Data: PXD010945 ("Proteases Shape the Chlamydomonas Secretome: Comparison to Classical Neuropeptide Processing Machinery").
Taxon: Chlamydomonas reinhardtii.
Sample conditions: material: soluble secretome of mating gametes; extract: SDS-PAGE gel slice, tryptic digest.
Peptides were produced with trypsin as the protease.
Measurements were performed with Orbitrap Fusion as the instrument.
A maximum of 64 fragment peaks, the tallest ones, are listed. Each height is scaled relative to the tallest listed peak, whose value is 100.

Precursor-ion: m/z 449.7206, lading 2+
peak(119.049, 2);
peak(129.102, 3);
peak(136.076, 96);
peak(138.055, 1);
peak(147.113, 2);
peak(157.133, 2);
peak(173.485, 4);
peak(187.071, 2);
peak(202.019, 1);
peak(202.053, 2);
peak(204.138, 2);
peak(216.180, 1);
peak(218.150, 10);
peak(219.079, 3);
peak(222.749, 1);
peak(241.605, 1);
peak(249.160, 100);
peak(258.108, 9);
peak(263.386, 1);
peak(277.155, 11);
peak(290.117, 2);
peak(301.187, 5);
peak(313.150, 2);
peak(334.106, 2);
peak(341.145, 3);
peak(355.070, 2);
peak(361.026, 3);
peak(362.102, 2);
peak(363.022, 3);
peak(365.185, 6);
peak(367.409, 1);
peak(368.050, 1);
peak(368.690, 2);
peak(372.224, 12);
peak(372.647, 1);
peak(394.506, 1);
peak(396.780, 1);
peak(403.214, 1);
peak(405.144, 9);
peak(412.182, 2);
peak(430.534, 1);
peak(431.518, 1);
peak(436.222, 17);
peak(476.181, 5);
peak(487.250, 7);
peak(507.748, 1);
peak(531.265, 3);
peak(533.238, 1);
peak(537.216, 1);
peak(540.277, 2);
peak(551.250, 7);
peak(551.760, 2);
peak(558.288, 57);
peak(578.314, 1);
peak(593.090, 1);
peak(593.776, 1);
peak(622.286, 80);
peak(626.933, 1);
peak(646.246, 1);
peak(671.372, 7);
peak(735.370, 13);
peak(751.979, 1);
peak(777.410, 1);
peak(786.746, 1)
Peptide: YIADAM(ox)AK
How sure: almost certain
Monoisotopic mass: 897.4266 Da
Error: +0.0 ppm
Residues whose order the peaks leave open: none
Explained peaks:
peak(119.049, 2) ?;
peak(129.102, 3) y1-H2O+;
peak(136.076, 96) immonium Y;
peak(138.055, 1) ?;
peak(147.113, 2) y1+;
peak(157.133, 2) ?;
peak(173.485, 4) ?;
peak(187.071, 2) int(AD);
peak(202.019, 1) ?;
peak(202.053, 2) ?;
peak(204.138, 2) ?;
peak(216.180, 1) ?;
peak(218.150, 10) y2+;
peak(219.079, 3) int(AM(ox));
peak(222.749, 1) ?;
peak(241.605, 1) ?;
peak(249.160, 100) a2+;
peak(258.108, 9) int(ADA);
peak(263.386, 1) ?;
peak(277.155, 11) b2+;
peak(290.117, 2) int(AM(ox)A);
peak(301.187, 5) y3-CH4SO+;
peak(313.150, 2) ?;
peak(334.106, 2) int(DAM(ox));
peak(341.145, 3) ?;
peak(355.070, 2) ?;
peak(361.026, 3) ?;
peak(362.102, 2) ?;
peak(363.022, 3) ?;
peak(365.185, 6) y3+;
peak(367.409, 1) ?;
peak(368.050, 1) ?;
peak(368.690, 2) ?;
peak(372.224, 12) y4-CH4SO+;
peak(372.647, 1) ?;
peak(394.506, 1) ?;
peak(396.780, 1) ?;
peak(403.214, 1) ?;
peak(405.144, 9) int(ADAM(ox));
peak(412.182, 2) ?;
peak(430.534, 1) ?;
peak(431.518, 1) ?;
peak(436.222, 17) y4+;
peak(476.181, 5) ?;
peak(487.250, 7) y5-CH4SO+;
peak(507.748, 1) ?;
peak(531.265, 3) ?;
peak(533.238, 1) y5-H2O+;
peak(537.216, 1) ?;
peak(540.277, 2) ?;
peak(551.250, 7) y5+;
peak(551.760, 2) ?;
peak(558.288, 57) y6-CH4SO+;
peak(578.314, 1) ?;
peak(593.090, 1) ?;
peak(593.776, 1) ?;
peak(622.286, 80) y6+;
peak(626.933, 1) ?;
peak(646.246, 1) ?;
peak(671.372, 7) y7-CH4SO+;
peak(735.370, 13) y7+;
peak(751.979, 1) ?;
peak(777.410, 1) ?;
peak(786.746, 1) ?